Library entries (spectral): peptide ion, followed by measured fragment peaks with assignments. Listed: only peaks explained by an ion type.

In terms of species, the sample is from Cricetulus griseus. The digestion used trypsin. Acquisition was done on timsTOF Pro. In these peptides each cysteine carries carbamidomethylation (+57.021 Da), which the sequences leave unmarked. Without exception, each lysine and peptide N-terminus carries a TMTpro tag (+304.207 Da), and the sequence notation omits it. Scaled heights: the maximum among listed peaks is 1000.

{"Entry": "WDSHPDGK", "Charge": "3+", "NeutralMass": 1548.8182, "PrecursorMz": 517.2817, "masses": [110.0720, 159.0940, 491.2970, 508.3410, 606.3190, 623.3670, 665.3530, 693.3530, 720.4210], "heights": [1000, 407, 34, 37, 192, 148, 48, 75, 20], "label": ["imm(H)", "imm(W)", "b1+", "y2+", "b2+", "y3+", "a3+", "b3+", "y4+"]}
Confidence: confident, 99%